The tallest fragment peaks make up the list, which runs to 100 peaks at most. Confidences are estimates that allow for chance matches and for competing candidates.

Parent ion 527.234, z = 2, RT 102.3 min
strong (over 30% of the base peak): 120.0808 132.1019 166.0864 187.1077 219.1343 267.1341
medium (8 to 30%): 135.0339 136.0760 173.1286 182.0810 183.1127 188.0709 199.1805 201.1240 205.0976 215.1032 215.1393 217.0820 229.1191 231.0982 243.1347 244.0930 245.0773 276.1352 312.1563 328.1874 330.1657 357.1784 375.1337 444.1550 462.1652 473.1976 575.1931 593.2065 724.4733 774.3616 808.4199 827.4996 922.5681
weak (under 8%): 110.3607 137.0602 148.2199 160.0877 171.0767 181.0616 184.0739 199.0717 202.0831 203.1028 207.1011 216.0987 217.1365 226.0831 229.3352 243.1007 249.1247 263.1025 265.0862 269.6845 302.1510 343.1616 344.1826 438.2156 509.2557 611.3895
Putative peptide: NEMSMIESL 0.99
Mods: none
Chemical formula: C42H72N10O17S2
Calculated monoisotopic mass: 1052.4518 Da
Share of listed intensity explained: 20%
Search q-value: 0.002
Protein: Nuclear receptor subfamily 2 group C member 1 (NR2C1, P13056)
Location: 293-301
Species: Homo sapiens
Measured neutral mass: 1052.453 Da
Stretches of unproven order: N1-E2, I6-E7
Fragment matches: 219.1343 y2 | 132.1019 y1 | 462.1652 b4 | 444.1550 b4-H2O | 201.1240 y2-H2O | 244.0930 b2 | 593.2065 b5 | 575.1931 b5-H2O | 375.1337 b3 | 330.1657 y3-H2O | 226.0831 b2-H2O | 216.0987 a2

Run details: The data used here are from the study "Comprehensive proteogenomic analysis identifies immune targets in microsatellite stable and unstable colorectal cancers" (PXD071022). The material is from Homo sapiens. Experimental condition: material: primary tumor tissue (large intestine); clinical group: colorectal adenocarcinoma; extract: HLA class I peptides (W6/32 immunoprecipitation). Prep note: protease digestion skipped. The instrument was Orbitrap Ascend.